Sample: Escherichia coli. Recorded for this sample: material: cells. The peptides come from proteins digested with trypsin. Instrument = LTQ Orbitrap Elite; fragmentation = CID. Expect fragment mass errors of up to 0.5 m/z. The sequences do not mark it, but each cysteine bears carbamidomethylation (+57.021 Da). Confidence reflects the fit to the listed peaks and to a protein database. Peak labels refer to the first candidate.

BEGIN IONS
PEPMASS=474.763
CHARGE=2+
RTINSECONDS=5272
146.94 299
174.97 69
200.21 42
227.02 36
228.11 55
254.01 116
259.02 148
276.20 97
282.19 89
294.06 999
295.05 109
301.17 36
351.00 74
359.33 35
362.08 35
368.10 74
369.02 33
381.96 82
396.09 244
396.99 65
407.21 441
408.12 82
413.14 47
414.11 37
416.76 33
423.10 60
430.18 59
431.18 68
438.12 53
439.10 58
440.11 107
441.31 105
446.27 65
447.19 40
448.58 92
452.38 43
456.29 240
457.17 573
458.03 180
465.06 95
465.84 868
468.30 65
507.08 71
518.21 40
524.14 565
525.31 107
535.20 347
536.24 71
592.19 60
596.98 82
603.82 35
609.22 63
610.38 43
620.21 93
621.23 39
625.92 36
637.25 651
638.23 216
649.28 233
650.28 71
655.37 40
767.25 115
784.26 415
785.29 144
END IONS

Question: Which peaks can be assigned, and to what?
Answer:
146.94  y1
294.06  y2
407.21  y3
535.20  y4
649.28  y5
414.11  b4
655.37  b6
518.21  y4-NH3
282.19  b3-H2O
396.09  b4-H2O
524.14  b5-H2O
637.25  b6-H2O
784.26  b7-H2O
465.84  precursor-H2O 2+
408.12  y3 13C
525.31  b5-H2O 13C
536.24  y4 13C
650.28  y5 13C

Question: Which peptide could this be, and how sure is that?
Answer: EGLNQIFK
P(correct): 99%

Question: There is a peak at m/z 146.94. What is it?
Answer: The signal at m/z 146.94 corresponds to y1, namely the last residue (K), charge 1+.

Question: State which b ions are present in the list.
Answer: b4 and b6.